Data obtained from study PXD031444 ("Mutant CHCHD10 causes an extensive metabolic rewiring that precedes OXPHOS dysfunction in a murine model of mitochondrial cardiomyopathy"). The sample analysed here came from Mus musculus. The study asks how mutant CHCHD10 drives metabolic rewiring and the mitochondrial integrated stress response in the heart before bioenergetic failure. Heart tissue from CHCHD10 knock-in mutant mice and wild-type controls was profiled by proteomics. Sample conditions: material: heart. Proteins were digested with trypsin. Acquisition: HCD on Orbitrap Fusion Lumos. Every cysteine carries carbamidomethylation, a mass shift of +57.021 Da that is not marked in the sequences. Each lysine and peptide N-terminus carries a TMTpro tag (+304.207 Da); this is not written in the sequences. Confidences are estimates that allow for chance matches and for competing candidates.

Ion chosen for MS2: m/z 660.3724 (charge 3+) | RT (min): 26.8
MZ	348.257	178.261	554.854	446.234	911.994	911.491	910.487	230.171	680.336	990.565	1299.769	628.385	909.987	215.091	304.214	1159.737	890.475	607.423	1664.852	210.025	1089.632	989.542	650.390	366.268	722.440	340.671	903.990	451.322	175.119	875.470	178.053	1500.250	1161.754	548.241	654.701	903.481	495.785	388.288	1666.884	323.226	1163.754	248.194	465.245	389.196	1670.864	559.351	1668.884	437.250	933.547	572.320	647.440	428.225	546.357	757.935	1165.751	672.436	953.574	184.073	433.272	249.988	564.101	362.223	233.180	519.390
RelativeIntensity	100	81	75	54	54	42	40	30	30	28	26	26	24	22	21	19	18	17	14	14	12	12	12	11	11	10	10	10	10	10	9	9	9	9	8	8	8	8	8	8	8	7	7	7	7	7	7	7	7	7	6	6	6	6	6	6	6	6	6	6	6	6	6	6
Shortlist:
- CSQPLVGPNDKR 99%
PTMs: only the fixed ones | Molecular formula: C72[13C]14H145N21[15N]4O25S | Theoretical neutral mass: 1978.0915 Da | Precursor mass error: +1.9 ppm | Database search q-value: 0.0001 | Protein: Phosphatidylinositol-3-phosphate phosphatase MTMR1 (Mtmr1, Q9Z2C4) | Protein's organism: Mus musculus | Stretches of unproven order: S2-Q3, P4-L5, P8-D10
Fragment ions: y1 (175.119); y2 (607.423); y2^2+ (304.214); y5 (933.547); y6 (990.565); y6^2+ (495.785); y7 (1089.632); y9 (1299.769); y9^2+ (650.390); y11^2+ (757.935); b1 (465.245); b3 (680.336); b5 (890.475); b6 (989.542); a1 (437.250); parent-17^3+ (654.701)